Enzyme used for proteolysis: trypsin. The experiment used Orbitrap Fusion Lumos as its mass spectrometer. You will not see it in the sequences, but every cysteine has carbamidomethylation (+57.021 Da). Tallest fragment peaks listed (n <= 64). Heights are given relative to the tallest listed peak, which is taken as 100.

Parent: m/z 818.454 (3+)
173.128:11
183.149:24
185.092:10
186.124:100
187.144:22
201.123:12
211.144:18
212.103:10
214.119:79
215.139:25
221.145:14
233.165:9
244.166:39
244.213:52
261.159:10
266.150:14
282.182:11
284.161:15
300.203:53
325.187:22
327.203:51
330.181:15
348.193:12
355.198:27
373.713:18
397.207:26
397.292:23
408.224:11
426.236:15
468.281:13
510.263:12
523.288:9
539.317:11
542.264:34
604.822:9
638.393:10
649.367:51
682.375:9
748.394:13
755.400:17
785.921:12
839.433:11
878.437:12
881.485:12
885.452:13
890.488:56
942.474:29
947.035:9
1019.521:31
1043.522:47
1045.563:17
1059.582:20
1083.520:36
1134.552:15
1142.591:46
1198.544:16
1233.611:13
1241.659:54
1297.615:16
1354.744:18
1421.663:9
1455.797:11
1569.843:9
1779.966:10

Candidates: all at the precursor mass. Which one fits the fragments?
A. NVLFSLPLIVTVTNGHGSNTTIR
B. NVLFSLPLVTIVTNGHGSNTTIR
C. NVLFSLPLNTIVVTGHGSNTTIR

C, i.e. NVLFSLPLNTIVVTGHGSNTTIR. Matched b and y ions by option: 9 for A, 9 for B and 14 for C.

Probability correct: 0.99
Fragment assignments:
748.394,y7
885.452,y8
942.474,y9
1043.522,y10
1142.591,y11
1241.659,y12
1354.744,y13
1455.797,y14
1569.843,y15
1779.966,y17
890.488,y17^2
947.035,y18^2
214.119,b2
327.203,b3
881.485,y17-H2O^2
186.124,a2
325.187,internal-PLN
330.181,internal-LFS-H2O
348.193,internal-LFS
426.236,internal-PLNT
539.317,internal-PLNTI